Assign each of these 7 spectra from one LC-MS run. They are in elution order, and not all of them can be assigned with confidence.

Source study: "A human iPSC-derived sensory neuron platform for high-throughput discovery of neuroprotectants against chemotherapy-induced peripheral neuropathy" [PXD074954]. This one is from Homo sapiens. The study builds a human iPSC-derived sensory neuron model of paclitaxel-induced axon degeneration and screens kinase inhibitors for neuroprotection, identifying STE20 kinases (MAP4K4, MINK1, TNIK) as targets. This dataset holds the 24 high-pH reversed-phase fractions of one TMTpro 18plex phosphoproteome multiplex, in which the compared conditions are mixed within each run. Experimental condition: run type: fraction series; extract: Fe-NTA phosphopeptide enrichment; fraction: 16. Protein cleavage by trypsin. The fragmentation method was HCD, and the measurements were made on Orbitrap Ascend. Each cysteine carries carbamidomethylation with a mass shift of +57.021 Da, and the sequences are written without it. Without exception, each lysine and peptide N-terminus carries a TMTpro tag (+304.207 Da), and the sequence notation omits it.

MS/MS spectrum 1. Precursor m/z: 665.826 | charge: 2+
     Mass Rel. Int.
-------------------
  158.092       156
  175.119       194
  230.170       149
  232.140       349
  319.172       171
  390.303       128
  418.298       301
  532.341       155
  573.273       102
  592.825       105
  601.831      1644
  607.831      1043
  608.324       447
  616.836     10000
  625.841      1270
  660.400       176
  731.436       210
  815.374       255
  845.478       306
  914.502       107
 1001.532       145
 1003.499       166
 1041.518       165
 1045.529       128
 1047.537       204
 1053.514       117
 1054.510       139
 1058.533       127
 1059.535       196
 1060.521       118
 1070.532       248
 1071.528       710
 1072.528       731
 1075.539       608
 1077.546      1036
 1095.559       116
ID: LNQANS(+79.97)SGR
Certainty: probable, 95%
Not ruled out: none found
Calculated monoisotopic mass: 1329.6363 Da; Matched intensity: 57%; Neutral mass: 1329.637 Da; Order not shown by the fragments: none
Fragment annotation:
mz,ion
616.836,p-H3PO4^2
232.140,y2
845.478,b5
418.298,b1
815.374,y8-H3PO4
731.436,b4
175.119,y1
660.400,b3
319.172,y3
158.092,y1-NH3
532.341,b2
1001.532,b7-H3PO4
390.303,a1
914.502,b6-H3PO4
573.273,y6-H3PO4

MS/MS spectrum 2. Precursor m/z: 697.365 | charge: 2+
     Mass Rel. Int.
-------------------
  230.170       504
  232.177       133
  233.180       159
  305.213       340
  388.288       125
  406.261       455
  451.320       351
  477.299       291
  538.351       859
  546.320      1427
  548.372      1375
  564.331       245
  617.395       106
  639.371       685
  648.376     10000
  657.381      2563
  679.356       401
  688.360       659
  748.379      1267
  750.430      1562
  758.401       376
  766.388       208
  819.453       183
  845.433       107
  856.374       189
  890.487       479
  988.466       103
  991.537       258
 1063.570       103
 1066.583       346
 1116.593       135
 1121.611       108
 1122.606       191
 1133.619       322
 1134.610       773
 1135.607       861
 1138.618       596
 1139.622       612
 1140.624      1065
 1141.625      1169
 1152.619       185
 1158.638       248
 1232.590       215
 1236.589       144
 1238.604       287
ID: TAS(+79.97)PDSK
Certainty: likely, 80%
Not ruled out: none found
Neutral mass: 1392.715 Da
Fragment annotation:
mz,ion
648.376,p-H3PO4^2
750.430,y4
546.320,b3-H3PO4
538.351,y2
688.360,p-H2O^2
890.487,y6-H3PO4
406.261,b1
758.401,b5-H3PO4
451.320,y1
305.213,whole tag
477.299,b2
856.374,b5
819.453,y5-H3PO4
845.433,b6-H3PO4
988.466,y6

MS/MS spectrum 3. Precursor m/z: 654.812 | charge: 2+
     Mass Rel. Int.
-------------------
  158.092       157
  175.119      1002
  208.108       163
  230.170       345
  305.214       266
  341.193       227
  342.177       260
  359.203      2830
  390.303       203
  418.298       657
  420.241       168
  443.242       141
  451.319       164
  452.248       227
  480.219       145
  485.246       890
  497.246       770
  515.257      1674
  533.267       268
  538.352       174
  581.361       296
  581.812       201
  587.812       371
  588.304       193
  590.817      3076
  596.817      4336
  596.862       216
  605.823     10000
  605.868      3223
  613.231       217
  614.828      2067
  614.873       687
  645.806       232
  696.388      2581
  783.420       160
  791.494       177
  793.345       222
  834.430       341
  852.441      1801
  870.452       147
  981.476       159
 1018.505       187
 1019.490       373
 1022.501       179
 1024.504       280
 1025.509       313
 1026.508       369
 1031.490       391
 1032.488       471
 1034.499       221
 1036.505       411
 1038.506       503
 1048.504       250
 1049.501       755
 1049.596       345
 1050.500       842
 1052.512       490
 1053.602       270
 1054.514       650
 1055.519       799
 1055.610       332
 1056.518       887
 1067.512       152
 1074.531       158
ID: LYDSS(+79.97)PSR
Certainty: confident, 98%
Not ruled out: none found
Calculated monoisotopic mass: 1307.6083 Da; Matched intensity: 45%; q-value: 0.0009; Neutral mass: 1307.609 Da; Order not shown by the fragments: P6-S7
Fragment annotation:
mz,ion
605.823,p-H3PO4^2
359.203,y3
696.388,b3
852.441,b5-H3PO4
515.257,y5-H3PO4
175.119,y1
418.298,b1
581.361,b2
305.214,whole tag
342.177,y3-NH3
645.806,p-H2O^2
341.193,y3-H2O
793.345,y7-H3PO4
613.231,y5
390.303,a1
783.420,b4
158.092,y1-NH3

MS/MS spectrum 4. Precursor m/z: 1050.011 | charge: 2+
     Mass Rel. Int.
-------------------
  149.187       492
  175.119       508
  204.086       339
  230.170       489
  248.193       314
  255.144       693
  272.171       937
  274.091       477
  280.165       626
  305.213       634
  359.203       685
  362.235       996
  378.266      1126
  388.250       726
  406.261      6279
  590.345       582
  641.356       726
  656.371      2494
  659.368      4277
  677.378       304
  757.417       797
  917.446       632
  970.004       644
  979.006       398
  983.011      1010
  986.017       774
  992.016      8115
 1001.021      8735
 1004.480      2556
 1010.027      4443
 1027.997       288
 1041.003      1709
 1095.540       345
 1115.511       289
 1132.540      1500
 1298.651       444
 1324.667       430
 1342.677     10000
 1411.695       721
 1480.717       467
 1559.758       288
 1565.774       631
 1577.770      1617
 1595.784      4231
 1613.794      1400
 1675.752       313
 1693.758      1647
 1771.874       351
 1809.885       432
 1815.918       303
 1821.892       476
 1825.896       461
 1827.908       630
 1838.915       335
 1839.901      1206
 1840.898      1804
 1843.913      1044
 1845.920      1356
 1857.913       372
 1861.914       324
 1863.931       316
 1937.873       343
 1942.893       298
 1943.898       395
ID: TPSS(+79.97)PLQSCTPSLSPR
Certainty: confident, 99%
Not ruled out: none found
Calculated monoisotopic mass: 2098.0091 Da; Matched intensity: 59%; Neutral mass: 2098.007 Da; Order not shown by the fragments: P2-S3, P5-L6, P11-L13
Fragment annotation:
mz,ion
1342.677,y12
1001.021,p-H3PO4^2
406.261,b1
659.368,b4-H3PO4
1595.784,y15-H3PO4
1004.480,y9
656.371,y6
1041.003,p-H2O^2
1693.758,y15
1132.540,y10
378.266,a1
272.171,y2
757.417,y7
1411.695,y13-H3PO4
255.144,y2-NH3
359.203,y3
305.213,whole tag
917.446,y8
590.345,b3
175.119,y1
1324.667,y12-H2O
1095.540,b7
1675.752,y15-H2O
1115.511,y10-NH3

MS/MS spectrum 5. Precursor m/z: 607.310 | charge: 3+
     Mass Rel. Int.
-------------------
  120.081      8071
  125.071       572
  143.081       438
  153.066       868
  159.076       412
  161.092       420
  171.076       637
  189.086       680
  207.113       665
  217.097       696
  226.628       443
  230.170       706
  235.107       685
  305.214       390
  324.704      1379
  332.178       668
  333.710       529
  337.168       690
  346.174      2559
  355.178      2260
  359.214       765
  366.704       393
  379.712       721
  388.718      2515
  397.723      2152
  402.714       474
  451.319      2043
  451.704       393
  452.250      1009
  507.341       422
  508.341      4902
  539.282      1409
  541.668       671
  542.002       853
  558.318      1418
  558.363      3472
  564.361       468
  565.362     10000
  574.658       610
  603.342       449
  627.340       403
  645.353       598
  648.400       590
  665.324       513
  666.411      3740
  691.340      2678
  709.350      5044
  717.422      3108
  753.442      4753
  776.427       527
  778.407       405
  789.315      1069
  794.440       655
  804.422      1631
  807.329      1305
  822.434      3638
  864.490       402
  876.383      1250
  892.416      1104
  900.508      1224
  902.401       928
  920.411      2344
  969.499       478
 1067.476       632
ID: M(+15.99)SS(+79.97)TIFSTGGK
Certainty: probable, 85%
Not ruled out: M(+15.99)S(+79.97)STIFSTGGK - unlikely, 10%
Calculated monoisotopic mass: 1818.9084 Da; Matched intensity: 62%; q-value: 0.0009; Neutral mass: 1818.908 Da; Order not shown by the fragments: S3-T4
Fragment annotation, taking the likeliest candidate:
mz,ion
565.362,y3
120.081,imm. F
709.350,b4-H3PO4
508.341,y2
753.442,y5
666.411,y4
822.434,b5-H3PO4
920.411,b5
451.319,y1
539.282,b2
324.704,y4-H2O^2
807.329,b4
900.508,y6
892.416,a5
789.315,b4-H2O
452.250,b1
902.401,b5-H2O
217.097,internal FS-H2O
235.107,internal FS
189.086,internal ST
207.113,internal FS-CO
171.076,internal ST-H2O
1067.476,b6
648.400,y4-H2O
333.710,y4^2
969.499,b6-H3PO4
161.092,internal ST-CO
159.076,internal TG
305.214,whole tag

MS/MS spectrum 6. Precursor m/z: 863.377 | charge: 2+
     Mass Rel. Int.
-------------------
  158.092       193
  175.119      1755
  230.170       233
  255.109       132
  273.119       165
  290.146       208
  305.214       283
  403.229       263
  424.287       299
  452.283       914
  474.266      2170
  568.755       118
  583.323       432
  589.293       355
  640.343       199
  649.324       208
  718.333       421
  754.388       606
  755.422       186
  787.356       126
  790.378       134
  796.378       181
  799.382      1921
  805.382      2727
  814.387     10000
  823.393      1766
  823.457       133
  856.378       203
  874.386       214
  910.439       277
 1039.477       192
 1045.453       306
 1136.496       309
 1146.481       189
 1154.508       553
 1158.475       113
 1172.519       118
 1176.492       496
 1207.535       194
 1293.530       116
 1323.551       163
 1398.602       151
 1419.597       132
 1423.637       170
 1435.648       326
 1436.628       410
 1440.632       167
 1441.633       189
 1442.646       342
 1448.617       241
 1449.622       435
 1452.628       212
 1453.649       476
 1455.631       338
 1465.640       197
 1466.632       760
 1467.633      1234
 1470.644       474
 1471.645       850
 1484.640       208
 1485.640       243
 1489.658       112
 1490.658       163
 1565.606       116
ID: FMGNSS(+79.97)EDALDR
Certainty: possible, 60%
Not ruled out: FMGNS(+79.97)SEDALDR - unlikely, 35%
Neutral mass: 1724.739 Da
Fragment annotation, taking the likeliest candidate:
mz,ion
814.387,p-H3PO4^2
474.266,y4
175.119,y1
452.283,b1
754.388,b4
1154.508,b8-H3PO4
1176.492,y11-H3PO4
1453.649,b11-H3PO4
583.323,b2
718.333,y6
589.293,y5
1045.453,y10-H3PO4
424.287,a1
305.214,whole tag
910.439,b6-H3PO4
403.229,y3
874.386,y8-H3PO4
290.146,y2
640.343,b3
158.092,y1-NH3
1039.477,b7-H3PO4
273.119,y2-NH3
787.356,y7-H3PO4

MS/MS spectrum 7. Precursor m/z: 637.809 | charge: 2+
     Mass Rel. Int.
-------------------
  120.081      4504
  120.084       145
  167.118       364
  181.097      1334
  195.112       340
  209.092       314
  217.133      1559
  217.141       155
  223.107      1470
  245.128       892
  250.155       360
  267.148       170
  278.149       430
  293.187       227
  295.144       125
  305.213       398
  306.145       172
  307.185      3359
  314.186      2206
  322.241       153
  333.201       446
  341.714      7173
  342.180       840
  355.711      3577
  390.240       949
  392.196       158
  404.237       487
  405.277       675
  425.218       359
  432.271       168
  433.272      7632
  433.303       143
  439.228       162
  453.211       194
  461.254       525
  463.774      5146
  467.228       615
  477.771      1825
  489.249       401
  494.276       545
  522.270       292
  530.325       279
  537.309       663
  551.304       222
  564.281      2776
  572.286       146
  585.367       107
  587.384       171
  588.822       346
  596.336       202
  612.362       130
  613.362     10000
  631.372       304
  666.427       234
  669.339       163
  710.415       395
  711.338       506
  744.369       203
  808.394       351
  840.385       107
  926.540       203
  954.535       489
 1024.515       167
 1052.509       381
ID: unidentified
Neutral mass: 1273.603 Da